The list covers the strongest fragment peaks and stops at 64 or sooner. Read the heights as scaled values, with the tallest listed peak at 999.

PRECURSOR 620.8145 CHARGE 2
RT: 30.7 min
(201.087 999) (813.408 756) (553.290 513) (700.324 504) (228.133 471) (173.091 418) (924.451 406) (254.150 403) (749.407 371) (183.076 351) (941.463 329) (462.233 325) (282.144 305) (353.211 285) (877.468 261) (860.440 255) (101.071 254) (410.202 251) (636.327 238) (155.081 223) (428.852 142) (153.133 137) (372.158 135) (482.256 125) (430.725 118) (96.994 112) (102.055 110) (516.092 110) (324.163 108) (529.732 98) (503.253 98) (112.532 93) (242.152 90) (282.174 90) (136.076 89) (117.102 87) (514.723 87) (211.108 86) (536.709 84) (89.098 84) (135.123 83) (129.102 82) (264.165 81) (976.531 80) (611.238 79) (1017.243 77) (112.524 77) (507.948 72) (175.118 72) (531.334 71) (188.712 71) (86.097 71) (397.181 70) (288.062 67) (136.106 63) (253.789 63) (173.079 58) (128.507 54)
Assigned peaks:
153.133	y1 +K[+6.0201]
282.174	y2 +E
353.211	y3 +A
482.256	y4 +E
553.290	y5 +A
700.324	y6 +M[+15.9949]
813.408	y7 +L
941.463	y8 +Q
201.087	b2 +EA
135.123	y1-H2O
136.106	y1-NH3
264.165	y2-H2O
636.327	y6-CH4SO
749.407	y7-CH4SO
877.468	y8-CH4SO
462.233	y8-H2O^2+
976.531	y9-CH4SO
183.076	b2-H2O
282.144	b3-H2O
410.202	b4-H2O
102.055	a1
173.091	a2
228.133	int VQ
86.097	immonium L/I
101.071	immonium Q
Top hit: EAVQLM[+15.9949]AEAEK[+6.0201]
Posterior probability: 99%
Close rivals: none
Modified residues: oxidation on M6 and a heavy SILAC label on K11
Theoretical neutral mass: 1239.6112 Da
Precursor mass error: +2.6 ppm
Share of listed intensity explained: 66%
Bond coverage: 9 of 10
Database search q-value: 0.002
From protein: Beta-soluble NSF attachment protein (Napb, P28663)
Position in protein: 9-19
Taxon: Mus musculus

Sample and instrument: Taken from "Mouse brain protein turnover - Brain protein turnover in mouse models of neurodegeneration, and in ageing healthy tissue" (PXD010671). The sample derives from Mus musculus. Proteolytic enzyme: trypsin. The spectra come from Q Exactive, and fragmentation was by HCD.